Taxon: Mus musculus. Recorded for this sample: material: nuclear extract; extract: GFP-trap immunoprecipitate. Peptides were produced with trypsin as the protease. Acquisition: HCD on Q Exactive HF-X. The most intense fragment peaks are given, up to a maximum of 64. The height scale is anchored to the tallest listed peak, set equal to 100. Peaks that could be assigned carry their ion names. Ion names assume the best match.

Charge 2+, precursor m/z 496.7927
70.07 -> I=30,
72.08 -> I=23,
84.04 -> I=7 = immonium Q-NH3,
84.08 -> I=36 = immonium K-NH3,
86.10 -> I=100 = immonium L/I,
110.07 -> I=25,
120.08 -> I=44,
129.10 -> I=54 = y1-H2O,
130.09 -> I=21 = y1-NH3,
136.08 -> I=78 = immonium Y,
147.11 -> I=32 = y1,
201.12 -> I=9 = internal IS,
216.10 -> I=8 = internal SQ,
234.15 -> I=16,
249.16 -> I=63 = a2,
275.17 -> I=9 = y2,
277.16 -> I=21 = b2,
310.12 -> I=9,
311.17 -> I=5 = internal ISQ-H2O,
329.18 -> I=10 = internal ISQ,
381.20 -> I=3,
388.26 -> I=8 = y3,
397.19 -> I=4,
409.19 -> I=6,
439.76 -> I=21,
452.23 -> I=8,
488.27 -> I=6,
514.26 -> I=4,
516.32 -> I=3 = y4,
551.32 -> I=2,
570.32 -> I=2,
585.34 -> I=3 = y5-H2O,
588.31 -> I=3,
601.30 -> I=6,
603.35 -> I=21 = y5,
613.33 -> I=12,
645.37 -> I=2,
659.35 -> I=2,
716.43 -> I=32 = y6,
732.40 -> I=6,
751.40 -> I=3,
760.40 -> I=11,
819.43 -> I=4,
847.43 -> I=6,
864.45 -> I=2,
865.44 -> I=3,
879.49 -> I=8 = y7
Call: LYISQLQK [high]
Formula: C46H77N11O13
Calculated monoisotopic mass: 991.5702 Da
Matched intensity: 67%
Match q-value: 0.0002
Protein match: Breast cancer metastasis-suppressor 1-like protein (Brms1l, Q3U1T3)
Organism: Mus musculus